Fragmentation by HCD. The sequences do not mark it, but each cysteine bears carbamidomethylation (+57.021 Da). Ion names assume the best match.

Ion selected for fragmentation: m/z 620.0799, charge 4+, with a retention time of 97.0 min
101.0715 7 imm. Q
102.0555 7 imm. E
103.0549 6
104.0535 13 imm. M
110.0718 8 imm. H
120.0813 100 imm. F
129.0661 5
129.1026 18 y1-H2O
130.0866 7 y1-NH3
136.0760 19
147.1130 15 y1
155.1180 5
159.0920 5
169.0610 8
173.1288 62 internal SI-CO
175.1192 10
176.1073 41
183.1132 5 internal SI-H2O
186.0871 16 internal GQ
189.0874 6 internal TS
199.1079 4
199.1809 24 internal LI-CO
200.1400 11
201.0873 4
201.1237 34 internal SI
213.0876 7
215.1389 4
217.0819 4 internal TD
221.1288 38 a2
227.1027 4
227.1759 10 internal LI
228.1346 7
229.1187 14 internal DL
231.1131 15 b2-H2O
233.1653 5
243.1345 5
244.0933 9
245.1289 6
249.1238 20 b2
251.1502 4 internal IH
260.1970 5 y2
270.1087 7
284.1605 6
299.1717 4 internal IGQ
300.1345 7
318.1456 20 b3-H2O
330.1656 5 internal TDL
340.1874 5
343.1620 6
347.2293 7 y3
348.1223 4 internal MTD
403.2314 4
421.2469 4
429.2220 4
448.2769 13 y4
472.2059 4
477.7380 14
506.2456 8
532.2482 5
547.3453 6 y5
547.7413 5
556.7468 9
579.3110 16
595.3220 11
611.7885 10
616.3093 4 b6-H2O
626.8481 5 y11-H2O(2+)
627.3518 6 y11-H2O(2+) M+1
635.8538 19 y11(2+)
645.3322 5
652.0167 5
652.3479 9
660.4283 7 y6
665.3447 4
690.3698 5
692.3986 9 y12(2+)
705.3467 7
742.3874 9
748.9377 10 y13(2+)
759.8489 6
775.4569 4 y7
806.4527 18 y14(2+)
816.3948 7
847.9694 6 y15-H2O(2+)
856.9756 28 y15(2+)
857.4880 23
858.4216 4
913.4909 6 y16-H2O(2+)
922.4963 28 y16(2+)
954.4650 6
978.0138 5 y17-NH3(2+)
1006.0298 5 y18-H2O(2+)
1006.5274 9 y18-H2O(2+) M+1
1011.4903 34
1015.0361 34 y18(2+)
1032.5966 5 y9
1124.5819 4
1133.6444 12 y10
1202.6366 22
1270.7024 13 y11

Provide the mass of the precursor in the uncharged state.
M = (m/z − 1.00728) × 4 = 2476.290 Da.

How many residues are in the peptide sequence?
It has 22 residues.

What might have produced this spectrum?
FTSIGQMTDLIHTEKDLVTSLK
Reliability: 99%